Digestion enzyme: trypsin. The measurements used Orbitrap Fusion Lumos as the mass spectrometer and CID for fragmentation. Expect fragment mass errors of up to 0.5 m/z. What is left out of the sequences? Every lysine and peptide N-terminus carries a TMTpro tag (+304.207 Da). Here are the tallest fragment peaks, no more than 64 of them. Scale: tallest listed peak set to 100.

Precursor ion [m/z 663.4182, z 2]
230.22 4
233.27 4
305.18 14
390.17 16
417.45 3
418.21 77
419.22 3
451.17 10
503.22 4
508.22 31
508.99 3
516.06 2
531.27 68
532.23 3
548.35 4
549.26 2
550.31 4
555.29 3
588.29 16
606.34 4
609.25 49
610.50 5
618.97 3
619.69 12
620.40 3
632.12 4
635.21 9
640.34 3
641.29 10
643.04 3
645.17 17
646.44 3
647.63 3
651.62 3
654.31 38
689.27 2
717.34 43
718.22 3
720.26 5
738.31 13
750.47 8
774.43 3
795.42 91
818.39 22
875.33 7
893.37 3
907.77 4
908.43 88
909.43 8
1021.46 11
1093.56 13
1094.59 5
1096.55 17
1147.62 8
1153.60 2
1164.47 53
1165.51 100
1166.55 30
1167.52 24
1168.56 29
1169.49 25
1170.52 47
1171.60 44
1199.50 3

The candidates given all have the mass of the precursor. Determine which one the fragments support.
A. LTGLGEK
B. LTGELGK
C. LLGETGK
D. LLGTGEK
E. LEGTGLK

C; LLGETGK. Matched b and y ions per candidate: 6 for A, 7 for B, 12 for C, 9 for D and 5 for E.

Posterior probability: 0.99
Identified fragments:
| m/z | ion |
|---|---|
| 390.17 | a1 |
| 418.21 | b1 |
| 419.22 | b1 iso1 |
| 451.17 | y1 |
| 503.22 | a2 |
| 508.22 | y2 |
| 531.27 | b2 |
| 532.23 | b2 iso1 |
| 588.29 | b3 |
| 609.25 | y3 |
| 654.31 | precursor-H2O(2+) |
| 717.34 | b4 |
| 718.22 | b4 iso1 |
| 720.26 | y4-H2O |
| 738.31 | y4 |
| 795.42 | y5 |
| 818.39 | b5 |
| 875.33 | b6 |
| 908.43 | y6 |
| 909.43 | y6 iso1 |